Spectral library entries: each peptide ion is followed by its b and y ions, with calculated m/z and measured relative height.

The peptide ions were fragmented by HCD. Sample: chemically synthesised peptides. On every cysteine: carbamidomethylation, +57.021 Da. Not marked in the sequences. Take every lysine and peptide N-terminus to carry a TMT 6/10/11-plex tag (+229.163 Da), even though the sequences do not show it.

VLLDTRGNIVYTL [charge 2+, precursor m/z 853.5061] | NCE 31
670.434 | 1.00 [b(4)]; 1036.579 | 0.72 [y(9)]; 737.435 | 0.64 [b(11)²⁺]; 655.903 | 0.50 [b(10)²⁺]; 787.959 | 0.49 [b(12)²⁺];
329.239 | 0.37 [b(1)]; 606.369 | 0.21 [b(9)²⁺]; 1377.774 | 0.21 [y(12)]; 442.323 | 0.18 [b(2)]; 233.150 | 0.15 [y(2)];
555.407 | 0.10 [b(3)]; 1264.690 | 0.09 [y(11)]; 1310.799 | 0.09 [b(10)]; 549.827 | 0.08 [b(8)²⁺]; 1151.605 | 0.07 [y(10)];
396.213 | 0.05 [y(3)]; 464.295 | 0.04 [b(6)²⁺]; 1211.731 | 0.04 [b(9)]; 1473.863 | 0.04 [b(11)]; 771.481 | 0.03 [b(5)];
132.102 | 0.02 [y(1)]; 927.582 | 0.02 [b(6)]; 492.806 | 0.01 [b(7)²⁺]; 518.793 | 0.01 [y(9)²⁺]

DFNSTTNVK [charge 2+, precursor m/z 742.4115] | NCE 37
376.276 | 1.00 [y(1)]; 345.197 | 0.99 [b(1)]; 1009.479 | 0.63 [b(7)]; 606.308 | 0.42 [b(3)]; 475.344 | 0.37 [y(2)];
690.435 | 0.36 [y(4)]; 589.387 | 0.35 [y(3)]; 492.266 | 0.34 [b(2)]; 1108.547 | 0.34 [b(8)]; 693.341 | 0.32 [b(4)];
794.388 | 0.30 [b(5)]; 878.514 | 0.30 [y(6)]; 1139.626 | 0.29 [y(8)]; 791.482 | 0.23 [y(5)]; 992.557 | 0.23 [y(7)];
895.436 | 0.22 [b(6)]

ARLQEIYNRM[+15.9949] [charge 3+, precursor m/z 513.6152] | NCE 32
609.346 | 1.00 [b(8)²⁺]; 552.324 | 0.53 [b(7)²⁺]; 470.793 | 0.51 [b(6)²⁺]; 414.250 | 0.48 [b(5)²⁺]; 599.261 | 0.44 [y(4)];
712.345 | 0.25 [y(5)]; 166.053 | 0.20 [y(1)]; 229.158 | 0.18 [b(2)²⁺]; 841.387 | 0.18 [y(6)]; 570.393 | 0.15 [b(3)];
436.197 | 0.11 [y(3)]; 349.729 | 0.08 [b(4)²⁺]; 940.578 | 0.08 [b(6)]; 687.396 | 0.07 [b(9)²⁺]; 827.494 | 0.07 [b(5)]

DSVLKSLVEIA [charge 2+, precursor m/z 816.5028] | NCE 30
715.437 | 1.00 [b(9)²⁺]; 771.979 | 0.79 [b(10)²⁺]; 650.916 | 0.45 [b(8)²⁺]; 601.381 | 0.23 [b(7)²⁺]; 501.323 | 0.07 [b(5)²⁺];
345.197 | 0.06 [b(1)]; 544.839 | 0.05 [b(6)²⁺]; 600.892 | 0.04 [y(9)²⁺]; 531.298 | 0.03 [b(3)]; 644.382 | 0.03 [b(4)];
1287.808 | 0.03 [y(10)]; 988.624 | 0.02 [y(7)]; 1101.708 | 0.02 [y(8)]; 432.229 | 0.01 [b(2)]; 1001.640 | 0.01 [b(5)];
1088.672 | 0.01 [b(6)]

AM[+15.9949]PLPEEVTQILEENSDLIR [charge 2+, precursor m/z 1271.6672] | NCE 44
301.207 | 1.00 [b(1)]; 401.287 | 0.66 [y(3)]; 175.119 | 0.47 [y(1)]; 448.243 | 0.29 [b(2)]; 717.389 | 0.20 [y(6)];
846.432 | 0.18 [y(7)]; 658.380 | 0.11 [b(4)]; 1088.558 | 0.11 [y(9)]; 1430.749 | 0.10 [y(12)]; 1884.955 | 0.09 [y(16)];
1201.642 | 0.07 [y(10)]; 288.203 | 0.06 [y(2)]; 516.314 | 0.06 [y(4)]; 603.346 | 0.06 [y(5)]; 1013.518 | 0.06 [b(7)];
1529.817 | 0.06 [y(13)]; 975.474 | 0.05 [y(8)]; 1329.701 | 0.05 [y(11)]; 1658.859 | 0.04 [y(14)]; 545.295 | 0.03 [b(3)];
884.475 | 0.03 [b(6)]; 894.455 | 0.03 [y(15)²⁺]; 665.354 | 0.02 [y(11)²⁺]

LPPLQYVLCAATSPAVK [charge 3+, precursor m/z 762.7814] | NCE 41
778.502 | 1.00 [b(5)]; 643.434 | 0.85 [y(4)]; 376.276 | 0.66 [y(1)]; 343.254 | 0.40 [b(1)]; 650.444 | 0.40 [b(4)];
941.566 | 0.39 [b(6)]; 475.344 | 0.30 [y(2)]; 730.466 | 0.25 [y(5)]; 831.514 | 0.21 [y(6)]; 1040.634 | 0.21 [b(7)];
546.381 | 0.14 [y(3)]; 440.307 | 0.12 [b(2)]; 902.551 | 0.12 [y(7)]; 322.221 | 0.06 [y(4)²⁺]; 1153.718 | 0.06 [b(8)];
973.588 | 0.05 [y(8)]; 1133.619 | 0.03 [y(9)]